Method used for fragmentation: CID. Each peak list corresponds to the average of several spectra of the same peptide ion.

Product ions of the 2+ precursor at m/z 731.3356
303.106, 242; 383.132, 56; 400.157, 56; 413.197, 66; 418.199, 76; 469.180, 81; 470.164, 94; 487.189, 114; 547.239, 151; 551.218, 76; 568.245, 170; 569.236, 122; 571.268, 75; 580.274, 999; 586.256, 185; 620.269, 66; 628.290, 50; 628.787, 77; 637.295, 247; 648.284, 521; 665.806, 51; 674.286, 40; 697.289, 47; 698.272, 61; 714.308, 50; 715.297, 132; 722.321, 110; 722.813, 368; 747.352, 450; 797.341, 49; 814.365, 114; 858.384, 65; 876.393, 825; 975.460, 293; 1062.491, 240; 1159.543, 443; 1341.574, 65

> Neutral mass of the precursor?
The neutral mass is 1460.657 Da, from (m/z − 1.00728) × 2.

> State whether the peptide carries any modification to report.
The answer is no.

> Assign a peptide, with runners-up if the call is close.
MGNPSVEVTEENR (high)

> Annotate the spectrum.
b3 303.106; b4-NH3 383.132; b4 400.157; PSVE internal 413.197; y3 418.199; b5-H2O 469.180; b5-NH3 470.164; b5 487.189; y4 547.239; b6-H2O 568.245; y10-H2O^2+ 571.268; y10^2+ 580.274; b6 586.256; y11-H2O^2+ 628.290; y11-NH3^2+ 628.787; y11^2+ 637.295; y5 648.284; y12^2+ 665.806; b7-H2O 697.289; b7-NH3 698.272; b7 715.297; precursor-H2O^2+ 722.321; precursor-NH3^2+ 722.813; y6 747.352; b8-NH3 797.341; b8 814.365; y7-H2O 858.384; y7 876.393; y8 975.460; y9 1062.491; y10 1159.543

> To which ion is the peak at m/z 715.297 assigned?
m/z 715.297 represents b7, namely the first 7 residues (MGNPSVE), charge 1+.